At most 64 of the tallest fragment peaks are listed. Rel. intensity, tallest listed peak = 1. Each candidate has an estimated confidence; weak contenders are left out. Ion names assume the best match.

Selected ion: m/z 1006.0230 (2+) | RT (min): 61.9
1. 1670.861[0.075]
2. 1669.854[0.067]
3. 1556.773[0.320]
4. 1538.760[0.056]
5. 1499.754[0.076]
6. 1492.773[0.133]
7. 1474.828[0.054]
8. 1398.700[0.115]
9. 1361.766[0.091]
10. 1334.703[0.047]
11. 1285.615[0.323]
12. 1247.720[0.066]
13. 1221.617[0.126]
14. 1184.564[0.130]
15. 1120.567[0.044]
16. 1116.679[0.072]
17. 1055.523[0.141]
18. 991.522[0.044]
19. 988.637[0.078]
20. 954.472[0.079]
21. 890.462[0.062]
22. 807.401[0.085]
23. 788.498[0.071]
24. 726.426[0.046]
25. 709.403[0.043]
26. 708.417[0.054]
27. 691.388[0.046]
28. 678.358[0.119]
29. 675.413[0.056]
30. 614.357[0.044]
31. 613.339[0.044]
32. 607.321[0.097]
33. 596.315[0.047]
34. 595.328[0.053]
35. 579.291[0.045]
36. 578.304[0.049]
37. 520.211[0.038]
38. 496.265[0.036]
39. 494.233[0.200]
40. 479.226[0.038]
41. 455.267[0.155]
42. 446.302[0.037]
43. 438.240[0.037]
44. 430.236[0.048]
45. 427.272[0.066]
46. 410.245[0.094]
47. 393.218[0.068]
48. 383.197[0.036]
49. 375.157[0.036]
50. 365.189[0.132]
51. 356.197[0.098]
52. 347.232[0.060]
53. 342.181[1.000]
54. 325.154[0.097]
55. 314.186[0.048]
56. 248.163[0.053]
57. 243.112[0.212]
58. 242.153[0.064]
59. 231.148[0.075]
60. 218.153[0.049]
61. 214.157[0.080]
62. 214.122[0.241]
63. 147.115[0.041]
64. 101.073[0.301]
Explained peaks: y(1)+ at 147.115 | y(2)+ at 218.153 | y(3)+ at 365.189 | y(4)+ at 494.233 | y(5)+ at 607.321 | y(6)+ at 678.358 | y(7)+ at 807.401 | y(8)+ at 954.472 | y(9)+ at 1055.523 | y(10)+ at 1184.564 | y(11)+ at 1285.615 | y(12)+ at 1398.700 | y(13)+ at 1499.754 | y(14)+ at 1556.773 | y(15)+ at 1669.854 | b(2)+ at 214.122 | b(3)+ at 342.181 | b(4)+ at 455.267 | b(6)+ at 613.339 | b(7)+ at 726.426 | y(4)-CH4SO+ at 430.236 | y(6)-CH4SO+ at 614.357 | y(9)-CH4SO+ at 991.522 | y(10)-CH4SO+ at 1120.567 | y(11)-CH4SO+ at 1221.617 | y(12)-CH4SO+ at 1334.703 | y(14)-CH4SO+ at 1492.773 | y(14)-H2O+ at 1538.760 | y(16)-H2O++ at 890.462 | b(3)-NH3+ at 325.154 | b(4)-NH3+ at 438.240 | b(6)-H2O+ at 595.328 | b(6)-NH3+ at 596.315 | b(7)-H2O+ at 708.417 | b(7)-NH3+ at 709.403 | a(3)+ at 314.186 | a(4)+ at 427.272 | internal-QI-CO at 214.157 | internal-QI at 242.153 | internal-NQ at 243.112 | internal-NQI at 356.197 | imm. Q at 101.073 | y(15)+ isotope at 1670.861
Candidate: VNQIGTLTETFEAIEM[+15.9949]AK (confidence 99%)
Mods: oxidation on M16; Formula: C87H143N21O31S; Calculated monoisotopic mass: 2009.9980 Da; Precursor error: +16.6 ppm; Explained intensity: 82%; Cleavages seen: 16 of 17; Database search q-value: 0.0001; Order taken from the database: V1-N2

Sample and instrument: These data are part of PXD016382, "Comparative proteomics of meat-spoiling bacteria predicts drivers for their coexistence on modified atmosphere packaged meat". Proteins were proteolysed with trypsin. Instrument used: Q Exactive HF-X. Fragmentation used: HCD.